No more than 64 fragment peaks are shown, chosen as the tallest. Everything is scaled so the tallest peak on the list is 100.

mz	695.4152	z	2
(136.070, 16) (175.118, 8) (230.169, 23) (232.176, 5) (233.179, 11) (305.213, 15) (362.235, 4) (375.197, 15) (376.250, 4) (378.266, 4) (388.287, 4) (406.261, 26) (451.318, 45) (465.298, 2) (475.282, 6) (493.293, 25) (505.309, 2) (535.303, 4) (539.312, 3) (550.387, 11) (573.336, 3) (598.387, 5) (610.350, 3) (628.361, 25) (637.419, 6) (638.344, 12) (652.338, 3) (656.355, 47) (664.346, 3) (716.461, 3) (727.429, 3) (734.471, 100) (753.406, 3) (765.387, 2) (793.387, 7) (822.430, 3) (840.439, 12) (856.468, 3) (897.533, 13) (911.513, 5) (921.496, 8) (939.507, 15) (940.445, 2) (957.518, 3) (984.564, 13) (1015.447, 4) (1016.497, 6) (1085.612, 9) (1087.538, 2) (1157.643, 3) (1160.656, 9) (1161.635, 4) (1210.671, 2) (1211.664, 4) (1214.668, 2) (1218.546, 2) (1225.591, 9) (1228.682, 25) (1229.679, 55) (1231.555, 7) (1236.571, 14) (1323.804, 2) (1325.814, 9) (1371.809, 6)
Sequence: [TMTpro]-TSYPSVK[TMTpro]
Confidence in the match: 0.99
Modified residues: a TMTpro tag on the N-terminus and a TMTpro tag on K7; Molecular formula: C51[13C]14H106N10[15N]4O18; Calculated mass: 1388.8161 Da; Mass error: -0.2 ppm; Bonds covered: 6 of 6; Measured neutral mass: 1388.816 Da; Residues the ladder does not order: none
Interpreted peaks: cleaved tag (305.21) | a1 (378.27) | b1 (406.26) | y1 (451.32) | a2 (465.30) | b2-H2O (475.28) | b2 (493.29) | y2 (550.39) | a3 (628.36) | y3 (637.42) | b3-H2O (638.34) | b3 (656.36) | y4-H2O (716.46) | y4 (734.47) | b4 (753.41) | b5-H2O (822.43) | b5 (840.44) | y5 (897.53) | a6 (911.51) | b6-H2O (921.50) | b6 (939.51) | y6 (984.56)

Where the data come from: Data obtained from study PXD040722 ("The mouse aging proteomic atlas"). The origin of the sample is Mus musculus. Sample details: strain: C57BL/6J; genotype: wild type; mixed in run: ages 6, 15, 24 and 30 months. Proteins were proteolysed with trypsin. Acquisition was done on Orbitrap Fusion Lumos.